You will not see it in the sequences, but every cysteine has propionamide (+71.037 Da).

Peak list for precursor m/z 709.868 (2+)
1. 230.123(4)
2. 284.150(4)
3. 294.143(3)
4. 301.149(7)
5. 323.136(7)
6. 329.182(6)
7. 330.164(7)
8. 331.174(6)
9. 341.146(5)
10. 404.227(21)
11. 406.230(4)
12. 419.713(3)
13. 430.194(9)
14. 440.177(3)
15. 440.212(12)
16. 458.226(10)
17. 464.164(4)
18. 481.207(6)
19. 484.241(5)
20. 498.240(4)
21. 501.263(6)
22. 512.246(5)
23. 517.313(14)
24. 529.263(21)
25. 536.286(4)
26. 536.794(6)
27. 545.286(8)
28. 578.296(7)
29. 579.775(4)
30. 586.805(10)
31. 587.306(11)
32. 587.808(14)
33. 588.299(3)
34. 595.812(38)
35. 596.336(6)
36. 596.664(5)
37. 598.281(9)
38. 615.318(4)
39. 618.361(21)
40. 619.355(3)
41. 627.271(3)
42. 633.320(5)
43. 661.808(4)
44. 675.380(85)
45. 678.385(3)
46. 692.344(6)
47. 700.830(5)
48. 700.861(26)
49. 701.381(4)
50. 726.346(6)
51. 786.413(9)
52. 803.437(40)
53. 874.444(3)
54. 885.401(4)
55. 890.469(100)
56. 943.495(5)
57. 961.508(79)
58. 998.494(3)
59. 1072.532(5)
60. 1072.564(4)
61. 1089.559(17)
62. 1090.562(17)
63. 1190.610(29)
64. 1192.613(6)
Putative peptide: VETQASQGTLQTR
Estimated probability: 99%
Alternative assignments: n/a
Modified residues: none | Elemental formula: C57H99N19O23 | Intensity explained: 80% | Bond coverage: 9 of 12 | Protein match: DNA-dependent protein kinase catalytic subunit (PRKDC, P78527) | Organism: Homo sapiens | Precursor neutral mass: 1417.721 Da | Order not shown by the fragments: V1-E2, Q11-R13
Annotated peaks: 301.149 -> internal TQA, 330.164 -> b(3), 404.227 -> y(3), 430.194 -> internal ETQA, 440.212 -> b(4)-18, 458.226 -> b(4), 517.313 -> y(4), 529.263 -> b(5), 536.286 -> y(10)-18^2, 545.286 -> y(10)^2, 586.805 -> y(11)-18^2, 587.306 -> y(11)-17^2, 587.808 -> y(11)-17^2 iso1, 595.812 -> y(11)^2, 598.281 -> b(6)-18, 618.361 -> y(5), 675.380 -> y(6), 700.861 -> prec-18^2, 726.346 -> b(7)-18, 786.413 -> y(7)-17, 803.437 -> y(7), 885.401 -> b(9)-17, 890.469 -> y(8), 943.495 -> y(9)-18, 961.508 -> y(9), 998.494 -> b(10)-17, 1072.532 -> y(10)-17, 1089.559 -> y(10), 1090.562 -> y(10) iso1, 1190.610 -> y(11)

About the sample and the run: In terms of species, the sample is from Homo sapiens. Protein cleavage by trypsin. Recorded on timsTOF Pro.